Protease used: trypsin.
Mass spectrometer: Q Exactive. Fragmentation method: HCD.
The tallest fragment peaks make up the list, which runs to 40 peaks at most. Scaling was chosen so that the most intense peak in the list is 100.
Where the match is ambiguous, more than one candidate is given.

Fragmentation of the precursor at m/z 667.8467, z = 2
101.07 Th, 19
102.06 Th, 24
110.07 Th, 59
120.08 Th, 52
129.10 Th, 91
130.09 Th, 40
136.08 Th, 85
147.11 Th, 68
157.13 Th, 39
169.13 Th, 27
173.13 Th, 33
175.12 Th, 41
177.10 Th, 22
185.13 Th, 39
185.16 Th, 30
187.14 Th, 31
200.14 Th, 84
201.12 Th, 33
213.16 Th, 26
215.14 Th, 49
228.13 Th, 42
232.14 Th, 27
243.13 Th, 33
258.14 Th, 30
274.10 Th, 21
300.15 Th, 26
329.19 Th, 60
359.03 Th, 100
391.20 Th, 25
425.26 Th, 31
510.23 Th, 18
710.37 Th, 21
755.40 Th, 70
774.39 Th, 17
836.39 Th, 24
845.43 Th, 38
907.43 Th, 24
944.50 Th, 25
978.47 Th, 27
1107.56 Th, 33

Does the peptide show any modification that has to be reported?
No reportable modification.

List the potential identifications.
NIYVAYADHLR
Conf.: confident, 99%

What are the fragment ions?
imm(H): 110.07
imm(Y): 136.08
y1: 175.12
a2: 200.14
b2: 228.13
b3: 391.20
y3: 425.26
y6: 774.39
y7: 845.43
y8: 944.50
y9: 1107.56

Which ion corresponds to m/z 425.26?
The ion observed at m/z 425.26 is y3. It represents the last 3 residues (HLR), charge 1+.

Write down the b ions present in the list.
b2 and b3.

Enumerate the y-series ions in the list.
y1, y3, y6, y7, y8 and y9.